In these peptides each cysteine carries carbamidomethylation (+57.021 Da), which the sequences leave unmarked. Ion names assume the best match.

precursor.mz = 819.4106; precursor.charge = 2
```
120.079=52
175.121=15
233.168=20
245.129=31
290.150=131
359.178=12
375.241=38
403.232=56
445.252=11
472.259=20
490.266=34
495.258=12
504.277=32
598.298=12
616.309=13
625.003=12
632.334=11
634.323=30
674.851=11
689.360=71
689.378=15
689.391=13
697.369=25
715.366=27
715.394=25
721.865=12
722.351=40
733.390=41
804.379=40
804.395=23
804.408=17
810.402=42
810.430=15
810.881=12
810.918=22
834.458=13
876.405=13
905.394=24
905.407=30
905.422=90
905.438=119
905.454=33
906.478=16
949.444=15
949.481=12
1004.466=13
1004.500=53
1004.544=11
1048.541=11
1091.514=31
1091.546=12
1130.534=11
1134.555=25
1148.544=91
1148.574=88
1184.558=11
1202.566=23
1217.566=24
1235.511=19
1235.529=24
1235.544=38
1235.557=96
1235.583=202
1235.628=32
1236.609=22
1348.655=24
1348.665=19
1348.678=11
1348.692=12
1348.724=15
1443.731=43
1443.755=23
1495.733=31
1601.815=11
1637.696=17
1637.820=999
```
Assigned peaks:
175.121  y1 +R
504.277  y4 +TID
632.334  y5 +Q
689.360  y6 +G
804.379  y7 +D
905.438  y8 +T
1004.500  y9 +V
1091.546  y10 +S
1148.544  y11 +G
1348.665  y13 +IS
674.851  y13^2+
1495.733  y14 +F
290.150  b3 +AAF
403.232  b4 +I
490.266  b5 +S
634.323  b7 +GS
733.390  b8 +V
834.458  b9 +T
949.481  b10 +D
1134.555  b12 +GQ
1235.583  b13 +T
1348.678  b14 +I
1130.534  y11-18
472.259  b5-18
616.309  b7-18
715.366  b8-18
1217.566  b13-18
375.241  a4
810.402  precursor-18^2+
810.881  precursor-17^2+
1637.820  precursor
120.079  imm F
Peptide call: AAFISGSVTDGQTIDR
Conf.: 99%
Calculated mass: 1636.8057 Da
Error: +0.6 ppm
Explained intensity: 68%
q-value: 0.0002
Order not fixed by the main ion series: none

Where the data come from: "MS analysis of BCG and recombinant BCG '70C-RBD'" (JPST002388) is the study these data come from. Conditions of this sample: organism: Mycobacterium bovis BCG; medium: Sauton medium; extract: SDS-PAGE gel band, in-gel trypsin digest. Digested with trypsin. Acquisition was done on TripleTOF 5600.